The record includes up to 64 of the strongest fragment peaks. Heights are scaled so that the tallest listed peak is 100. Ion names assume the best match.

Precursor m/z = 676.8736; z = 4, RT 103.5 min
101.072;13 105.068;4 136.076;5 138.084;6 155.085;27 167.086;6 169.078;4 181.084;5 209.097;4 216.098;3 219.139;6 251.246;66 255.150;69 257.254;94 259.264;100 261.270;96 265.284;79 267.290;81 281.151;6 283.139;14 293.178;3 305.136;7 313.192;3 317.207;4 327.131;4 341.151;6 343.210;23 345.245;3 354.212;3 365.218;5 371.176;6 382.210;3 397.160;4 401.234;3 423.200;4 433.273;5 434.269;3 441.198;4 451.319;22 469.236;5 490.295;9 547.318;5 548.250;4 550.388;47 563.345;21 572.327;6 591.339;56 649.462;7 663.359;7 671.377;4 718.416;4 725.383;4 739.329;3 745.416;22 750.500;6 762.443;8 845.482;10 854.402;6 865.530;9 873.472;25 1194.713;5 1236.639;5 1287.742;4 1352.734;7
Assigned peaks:
* 451.319 = y1 +K[+304.2071]
* 550.388 = y2 +V
* 649.462 = y3 +V
* 750.500 = y4 +T
* 865.530 = y5 +D
* 433.273 = b2 +[+304.2071]-GA
* 490.295 = b3 +G
* 591.339 = b4 +T
* 745.416 = b6 +PG
* 873.472 = b7 +Q
* 563.345 = a4
* 845.482 = a7
* 1352.734 = parent 2+
* 101.072 = Imm-Q
Peptide: [+304.2071]-GAGTPGQPGQVSQQELDTVVK[+304.2071], very high
Formula: C104[13C]14H196N28[15N]4O39; Calculated mass: 2703.4689 Da; Matched intensity: 24%; Backbone bonds with an ion: 10 of 20

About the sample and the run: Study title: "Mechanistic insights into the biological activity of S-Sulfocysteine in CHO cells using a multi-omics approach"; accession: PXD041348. Material from Cricetulus griseus was analysed. Sample conditions: run type: fraction series; strain: CHO-K1 GS; material: cells; extract: tryptic peptides, high pH reversed-phase fraction; fraction: fraction 2. Protease used: trypsin. Spectra from timsTOF Pro.